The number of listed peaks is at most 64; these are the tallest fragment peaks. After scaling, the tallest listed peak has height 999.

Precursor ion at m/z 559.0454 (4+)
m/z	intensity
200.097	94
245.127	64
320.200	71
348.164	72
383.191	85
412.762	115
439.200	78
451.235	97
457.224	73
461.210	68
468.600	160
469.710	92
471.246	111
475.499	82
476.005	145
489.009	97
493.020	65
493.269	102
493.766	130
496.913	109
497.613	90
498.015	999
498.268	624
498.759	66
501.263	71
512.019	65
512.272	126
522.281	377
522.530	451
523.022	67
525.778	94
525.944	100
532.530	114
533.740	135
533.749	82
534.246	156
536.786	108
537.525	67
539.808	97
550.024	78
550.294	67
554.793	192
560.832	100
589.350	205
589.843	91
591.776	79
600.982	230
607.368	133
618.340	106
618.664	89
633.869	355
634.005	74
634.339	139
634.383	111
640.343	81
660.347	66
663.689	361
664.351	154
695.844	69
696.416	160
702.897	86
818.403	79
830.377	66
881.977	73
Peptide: FPHFDVSHGSAQVKGHGKKVA (90%)
Theoretical neutral mass: 2232.1552 Da | Error: -1.2 ppm | Explained intensity: 46% | Bonds covered: 9 of 20 | Precursor neutral mass: 2232.152 Da | Stretches of unproven order: H3-V6, G9-A11, Q12-V13, H16-A21
Fragment ions: b2 245.127, y6(2+) 320.200, y8(2+) 412.762, y14(3+) 468.600, y15(3+) 497.613, y19(4+) 498.015, y19(4+) isotope 498.268, y20(4+) 522.281, y20(4+) isotope 522.530, precursor-NH3(4+) 554.793, b11(2+) 591.776, y13(2+) 633.869, y19(3+) 663.689, y7 696.416, b7 830.377

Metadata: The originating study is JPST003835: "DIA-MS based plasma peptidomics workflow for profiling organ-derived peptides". organism=Mus musculus. Sample conditions: material: kidney; extract: endogenous peptide extract. Protease digestion: not performed. Measurements were performed with timsTOF HT as the instrument.